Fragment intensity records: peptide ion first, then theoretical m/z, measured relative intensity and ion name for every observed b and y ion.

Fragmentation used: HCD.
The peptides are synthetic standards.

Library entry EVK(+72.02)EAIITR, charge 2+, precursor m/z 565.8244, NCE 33
175.1190|197 y1
229.1183|44 b2
276.1666|158 y2
389.2507|320 y3
429.2344|64 b3
451.7689|134 y7++
501.3031|11 y8++
502.3347|285 y4
558.2770|10 b4
573.3719|706 y5
629.3141|12 b5
702.4145|999 y6
742.3981|4 b6
902.5306|538 y7
1001.5990|9 y8

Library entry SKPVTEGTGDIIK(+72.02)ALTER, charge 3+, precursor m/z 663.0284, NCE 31
152.5844|15 y2++
175.1190|999 y1
216.1343|219 b2
304.1616|128 y2
313.1870|6 b3
395.2269|220 y6++
400.7111|85 b8++
405.2092|193 y3
412.2554|16 b4
451.7689|93 y7++
508.3109|17 y8++
513.3031|70 b5
518.2933|185 y4
543.2773|77 b11++
589.3304|674 y5
642.3457|35 b6
737.8910|20 y13++
789.4465|405 y6
800.4149|303 b8
886.4755|126 y16++
902.5306|206 y7
950.5229|16 y17++
972.4633|307 b10
1085.5474|165 b11
1198.6313|50 b12

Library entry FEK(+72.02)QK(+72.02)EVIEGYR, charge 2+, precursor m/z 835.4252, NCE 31
175.1190|894 y1
277.1183|204 b2
338.1823|103 y2
395.2037|804 y3
477.2344|709 b3
524.2463|667 y4
597.3117|42 y9++
605.2930|158 b4
637.3304|727 y5
638.3270|249 b9++
697.3698|232 y10++
736.3988|536 y6
748.3694|3 b11++
805.4091|184 b5
865.4414|899 y7
934.4517|70 b6
1033.5200|7 b7
1065.5575|999 y8
1146.6041|18 b8
1193.6161|618 y9
1393.7322|321 y10
1495.7314|6 b11

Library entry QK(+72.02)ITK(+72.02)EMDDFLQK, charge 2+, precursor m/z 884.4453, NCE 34
147.1128|373 y1
275.1714|403 y2
329.1819|999 b2
388.2554|297 y3
442.2660|361 b3
535.3239|384 y4
543.3137|69 b4
650.3508|273 y5
765.3777|244 y6
872.4724|63 b6
896.4182|383 y7
1003.5129|65 b7
1025.4608|639 y8
1225.5769|352 y9
1326.6246|680 y10
1439.7086|400 y11

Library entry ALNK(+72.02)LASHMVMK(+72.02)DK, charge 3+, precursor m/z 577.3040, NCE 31
147.1128|259 y1
185.1284|679 b2
262.1397|323 y2
297.1518|44 y4++
299.1714|62 b3
342.2080|16 b6++
346.6860|10 y5++
454.2534|47 b8++
462.2558|229 y3
480.7357|229 y7++
499.2875|196 b4
524.2517|269 y8++
559.7703|389 y9++
569.3079|27 b10++
593.2963|460 y4
612.3715|31 b5
616.3123|520 y10++
692.3647|326 y5
716.3704|504 y11++
770.4407|4 b7
773.3918|999 y12++
823.4052|311 y6
829.9338|85 y13++
907.4996|10 b8
960.4641|74 y7
1038.5400|25 b9
1047.4962|223 y8
1118.5333|364 y9
1231.6173|181 y10
1431.7334|4 y11

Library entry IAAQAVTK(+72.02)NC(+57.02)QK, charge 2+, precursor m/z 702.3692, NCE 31
147.1128|101 y1
185.1284|999 b2
256.1656|267 b3
275.1714|67 y2
384.2242|211 b4
455.2613|196 b5
475.2422|1 y7++
549.2449|14 y4
554.3297|67 b6
565.2872|4 b10++
574.7900|3 y9++
655.3774|11 b7
749.3610|12 y5
855.4935|4 b8
949.4771|1 y7
969.5364|1 b9
1129.5670|2 b10

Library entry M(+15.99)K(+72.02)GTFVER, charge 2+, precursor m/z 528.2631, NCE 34
175.1190|197 y1
304.1616|122 y2
348.1588|108 b2
403.2299|169 y3
405.1802|39 b3
454.7455|23 y7++
550.2984|175 y4
651.3461|200 y5
653.2963|5 b5
708.3675|999 y6
908.4836|164 y7

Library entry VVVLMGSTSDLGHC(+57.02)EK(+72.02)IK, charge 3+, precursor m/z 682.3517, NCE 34
147.1128|192 y1
199.1441|999 b2
260.1969|130 y2
298.2125|439 b3
411.2966|87 b4
460.3130|88 y3
472.2369|32 y7++
589.3555|73 y4
752.3590|106 y13++
943.4666|174 y7
1503.7108|44 y13

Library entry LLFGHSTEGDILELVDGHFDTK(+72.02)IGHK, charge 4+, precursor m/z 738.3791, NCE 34
227.1754|219 b2
529.2511|226 b10++
606.3120|173 y10++
663.8255|339 y11++
713.3597|261 y12++
769.9017|323 y13++
834.4230|270 y14++
870.4680|234 y7
890.9650|320 y15++
1017.5364|311 y8
1057.4949|999 b10
1170.5790|440 b11
1192.0924|192 y21++
1326.6437|190 y11

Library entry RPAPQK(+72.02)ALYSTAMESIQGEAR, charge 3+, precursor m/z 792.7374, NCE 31
175.1190|523 y1
188.1030|31 y3++
246.1561|433 y2
254.1611|166 b2
280.6430|36 y5++
325.1983|247 b3
337.1850|10 y6++
375.1987|85 y3
375.7165|314 b6++
411.2350|945 b7++
432.2201|773 y4
467.7771|786 b8++
510.7426|50 y9++
549.3087|782 b9++
550.3096|150 b5
560.2787|546 y5
592.8248|123 b10++
643.3486|171 b11++
673.3628|487 y6
678.8671|71 b12++
744.3874|172 b13++
750.4257|108 b6
760.3948|999 y7
808.9087|44 b14++
821.4628|532 b7
852.4247|6 b15++
889.4374|974 y8
934.5469|579 b8
972.9960|14 b17++
1001.5068|15 b18++
1020.4778|958 y9
1091.5150|470 y10
1097.6102|574 b9
1101.5466|9 b20++
1110.5519|34 y20++
1184.6422|82 b10
1192.5626|207 y11
1279.5947|245 y12
1285.6899|38 b11
1356.7271|175 b12
1442.6580|158 y13
1487.7675|5 b13

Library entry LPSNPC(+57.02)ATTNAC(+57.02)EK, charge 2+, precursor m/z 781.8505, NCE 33
147.1128|288 y1
211.1441|339 b2
298.1761|37 b3
676.7821|164 y12++
725.3085|999 y13++
1287.5457|157 b12
1352.5569|586 y12
1416.5883|54 b13
1449.6097|104 y13

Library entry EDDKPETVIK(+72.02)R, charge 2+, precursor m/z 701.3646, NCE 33
175.1190|57 y1
245.0768|10 b2
360.1038|24 b3
375.2350|25 y2
457.7689|59 y7++
488.1987|9 b4
488.3191|32 y3
521.8164|58 y8++
579.3299|49 y9++
587.3875|39 y4
636.8433|13 y10++
688.4352|97 y5
817.4778|60 y6
914.5306|999 y7
1027.4943|5 b9
1042.6255|17 y8
1157.6525|9 y9
1227.6104|4 b10

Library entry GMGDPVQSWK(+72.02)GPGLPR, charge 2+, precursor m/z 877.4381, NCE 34
175.1190|987 y1
189.0692|215 b2
272.1717|718 y2
539.3300|352 y5
557.2388|195 b6
596.3515|748 y6
796.4676|475 y7
982.5469|341 y8
1069.5789|999 y9
1197.6375|895 y10
1393.7587|622 y12